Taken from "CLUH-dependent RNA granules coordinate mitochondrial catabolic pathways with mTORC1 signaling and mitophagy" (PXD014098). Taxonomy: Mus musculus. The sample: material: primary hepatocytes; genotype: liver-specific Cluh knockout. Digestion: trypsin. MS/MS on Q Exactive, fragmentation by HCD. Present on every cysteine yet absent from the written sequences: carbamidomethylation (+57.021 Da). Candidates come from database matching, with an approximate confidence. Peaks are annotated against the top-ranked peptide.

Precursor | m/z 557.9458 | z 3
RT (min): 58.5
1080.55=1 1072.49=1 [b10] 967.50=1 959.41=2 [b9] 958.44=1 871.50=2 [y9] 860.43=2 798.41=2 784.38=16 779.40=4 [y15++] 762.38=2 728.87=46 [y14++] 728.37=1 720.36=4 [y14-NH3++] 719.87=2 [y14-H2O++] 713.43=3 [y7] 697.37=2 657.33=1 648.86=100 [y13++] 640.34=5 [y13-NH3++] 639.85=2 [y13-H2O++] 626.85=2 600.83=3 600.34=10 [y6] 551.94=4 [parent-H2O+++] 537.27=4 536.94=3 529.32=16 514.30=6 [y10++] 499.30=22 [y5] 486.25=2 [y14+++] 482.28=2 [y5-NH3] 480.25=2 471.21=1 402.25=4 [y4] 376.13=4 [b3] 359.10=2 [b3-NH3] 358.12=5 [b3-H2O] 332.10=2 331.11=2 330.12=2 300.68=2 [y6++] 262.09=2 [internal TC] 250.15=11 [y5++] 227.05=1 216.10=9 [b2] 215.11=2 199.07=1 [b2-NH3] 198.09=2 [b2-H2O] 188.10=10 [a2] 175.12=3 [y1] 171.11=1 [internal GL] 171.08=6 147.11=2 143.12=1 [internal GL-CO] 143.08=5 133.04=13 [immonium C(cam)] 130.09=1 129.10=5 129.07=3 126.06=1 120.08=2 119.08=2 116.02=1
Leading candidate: NTCPGDRSAITPGGLR (99%)
Modifications: only the fixed ones
Theoretical neutral mass: 1670.8159 Da
Precursor mass error: -0.2 ppm
Share of listed intensity explained: 75%
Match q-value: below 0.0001
From protein: Serine hydroxymethyltransferase, mitochondrial (Shmt2, Q9CZN7)
Organism: Mus musculus
Neutral mass: 1670.816 Da
Residues whose order the peaks leave open: P4-D6, S8-A9, G13-L15